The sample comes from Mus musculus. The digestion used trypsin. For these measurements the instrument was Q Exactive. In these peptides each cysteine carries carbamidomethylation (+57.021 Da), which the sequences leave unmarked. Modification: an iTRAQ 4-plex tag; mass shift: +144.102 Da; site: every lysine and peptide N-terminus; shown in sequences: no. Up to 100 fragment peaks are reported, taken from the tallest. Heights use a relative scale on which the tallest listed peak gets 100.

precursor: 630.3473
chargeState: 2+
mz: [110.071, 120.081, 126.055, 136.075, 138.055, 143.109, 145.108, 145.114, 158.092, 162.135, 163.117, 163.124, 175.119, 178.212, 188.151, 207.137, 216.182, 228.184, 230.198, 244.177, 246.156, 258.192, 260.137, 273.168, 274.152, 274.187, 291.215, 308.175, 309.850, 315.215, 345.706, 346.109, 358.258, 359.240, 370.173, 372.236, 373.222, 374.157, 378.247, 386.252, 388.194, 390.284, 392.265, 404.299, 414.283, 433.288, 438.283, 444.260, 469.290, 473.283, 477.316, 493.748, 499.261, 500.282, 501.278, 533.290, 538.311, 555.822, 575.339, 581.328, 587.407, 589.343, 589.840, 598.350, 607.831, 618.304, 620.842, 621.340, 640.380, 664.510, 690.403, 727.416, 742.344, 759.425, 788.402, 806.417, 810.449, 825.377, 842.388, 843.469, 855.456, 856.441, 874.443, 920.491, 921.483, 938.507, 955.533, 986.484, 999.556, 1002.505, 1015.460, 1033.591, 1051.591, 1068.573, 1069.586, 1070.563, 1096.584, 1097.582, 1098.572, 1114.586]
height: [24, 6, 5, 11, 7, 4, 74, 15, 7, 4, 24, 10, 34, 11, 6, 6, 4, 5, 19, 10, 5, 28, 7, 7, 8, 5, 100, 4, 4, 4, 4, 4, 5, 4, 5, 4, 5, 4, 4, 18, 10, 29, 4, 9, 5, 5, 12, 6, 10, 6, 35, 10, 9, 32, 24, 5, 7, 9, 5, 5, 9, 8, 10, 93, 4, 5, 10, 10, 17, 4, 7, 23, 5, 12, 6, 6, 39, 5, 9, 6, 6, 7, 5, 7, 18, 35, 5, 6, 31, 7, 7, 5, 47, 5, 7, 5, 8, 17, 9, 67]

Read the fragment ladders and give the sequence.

The precursor at m/z 630.3473 with charge 2+ has a neutral mass of 1258.680 Da.

Here is the y series, read from the C-terminus and starting from water plus a proton (19.018):
y1 291.215: +272.197 = K(+144.10)
y2 390.284: +99.069 = V
y3 477.316: +87.032 = S
y4 640.380: +163.064 = Y
y5 727.416: +87.036 = S
y6 874.443: +147.027 = M(+15.99)
y7 1002.505: +128.062 = Q
Last y ion to MH+: 257.18 = L/I with the terminal +144.10

From a start of one proton (1.007), the b ions read from the N-terminal end:
b1 258.192: +257.185 = L/I with the terminal +144.10
b2 386.252: +128.060 = Q
b3 533.290: +147.038 = M(+15.99)

Match = IQM[+15.9949]SYSVK, mass (calc.) = 1258.683 Da. Telling L from I takes more than these masses.

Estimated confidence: 99%
Explained peaks: 136.075 immonium Y | 145.108 whole tag | 230.198 a1 | 258.192 b1 | 274.187 y1-NH3 | 291.215 y1 | 358.258 a2 | 386.252 b2 | 390.284 y2 | 469.290 b3-CH4SO | 477.316 y3 | 533.290 b3 | 598.350 precursor-CH4SO^2 | 621.340 precursor-H2O^2 | 640.380 y4 | 727.416 y5 | 806.417 b6-CH4SO | 810.449 y6-CH4SO | 856.441 y6-H2O | 874.443 y6 | 938.507 y7-CH4SO | 1002.505 y7